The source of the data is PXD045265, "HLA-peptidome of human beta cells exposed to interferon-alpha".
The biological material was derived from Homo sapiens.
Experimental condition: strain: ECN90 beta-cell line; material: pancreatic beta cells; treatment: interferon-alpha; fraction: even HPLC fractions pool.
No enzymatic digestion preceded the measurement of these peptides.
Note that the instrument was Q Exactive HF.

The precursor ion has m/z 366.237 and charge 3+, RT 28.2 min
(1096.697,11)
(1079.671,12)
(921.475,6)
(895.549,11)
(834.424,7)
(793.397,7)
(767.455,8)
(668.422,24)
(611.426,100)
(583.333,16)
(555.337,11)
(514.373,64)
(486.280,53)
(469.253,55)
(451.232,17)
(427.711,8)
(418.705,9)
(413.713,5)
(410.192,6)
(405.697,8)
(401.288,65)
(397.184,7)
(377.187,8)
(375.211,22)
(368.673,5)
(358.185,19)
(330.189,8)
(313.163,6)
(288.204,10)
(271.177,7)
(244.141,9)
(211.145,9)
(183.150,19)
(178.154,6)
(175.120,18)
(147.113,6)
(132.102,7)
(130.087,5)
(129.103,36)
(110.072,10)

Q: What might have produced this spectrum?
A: RSNKPIILR
Match confidence: 0.99

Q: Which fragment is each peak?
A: y(1) 175.120, int(PI-CO) 183.150, int(PI) 211.145, b(2) 244.141, y(2)-NH3 271.177, y(2) 288.204, a(3) 330.189, b(3) 358.185, y(3) 401.288, b(4)-NH3 469.253, b(4) 486.280, y(4) 514.373, a(5) 555.337, b(5) 583.333, y(5) 611.426, prec 1096.697

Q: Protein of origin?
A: Desmoplakin (DSP, P15924), residues 456 to 464.

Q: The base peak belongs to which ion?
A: The signal at m/z 611.426 corresponds to y(5), namely the last 5 residues (PIILR), charge 1+.

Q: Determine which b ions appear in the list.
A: b2, b3, b4 and b5.

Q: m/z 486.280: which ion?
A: The peak at m/z 486.280 is assigned to b(4), which represents the first 4 residues (RSNK), charge 1+.